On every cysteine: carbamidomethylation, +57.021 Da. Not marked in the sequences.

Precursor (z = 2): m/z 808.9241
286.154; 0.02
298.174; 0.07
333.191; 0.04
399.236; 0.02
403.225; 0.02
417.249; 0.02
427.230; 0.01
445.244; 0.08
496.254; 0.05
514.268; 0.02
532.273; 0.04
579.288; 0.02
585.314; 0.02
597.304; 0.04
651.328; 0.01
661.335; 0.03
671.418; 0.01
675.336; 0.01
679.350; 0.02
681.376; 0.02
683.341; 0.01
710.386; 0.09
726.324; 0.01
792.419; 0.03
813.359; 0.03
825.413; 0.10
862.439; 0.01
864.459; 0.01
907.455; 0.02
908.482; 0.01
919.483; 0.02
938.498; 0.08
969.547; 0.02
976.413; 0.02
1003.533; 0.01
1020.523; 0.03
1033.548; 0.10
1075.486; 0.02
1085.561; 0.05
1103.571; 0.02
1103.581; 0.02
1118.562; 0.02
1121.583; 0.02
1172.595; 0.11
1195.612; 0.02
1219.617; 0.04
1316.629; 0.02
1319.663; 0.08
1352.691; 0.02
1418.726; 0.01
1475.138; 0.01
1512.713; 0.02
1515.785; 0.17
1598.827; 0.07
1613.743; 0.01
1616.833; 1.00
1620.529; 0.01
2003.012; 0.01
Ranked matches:
  TPVFSFLDLTYWK, very high
Modifications: none
Chemical formula: C81H113N15O20
Theoretical neutral mass: 1615.8286 Da
Error: +3.1 ppm
Matched intensity: 77%
From protein: SIN3-HDAC complex-associated factor (Sinhcaf, Q8C8M1)
Residues: 156-168
Species: Mus musculus
Ion assignments: b3 298.174; y2 333.191; a4 417.249; b4-H2O 427.230; b4 445.244; y3 496.254; b5-H2O 514.268; b5 532.273; y4-H2O 579.288; y4 597.304; y10-H2O^2 651.328; b6-H2O 661.335; b6 679.350; y5 710.386; b7 792.419; y6 825.413; b8 907.455; y7 938.498; y8 1085.561; b10-H2O 1103.581; b10 1121.583; y9 1172.595; y10 1319.663; y11 1418.726; y12 1515.785; p 1616.833

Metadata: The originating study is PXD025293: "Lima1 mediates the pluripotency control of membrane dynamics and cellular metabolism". Derived from Mus musculus. Proteins were proteolysed with trypsin. Spectra were acquired on timsTOF Pro. The peak lists were processed by MaxQuant, which moves fragments of known charge to their 1+ m/z.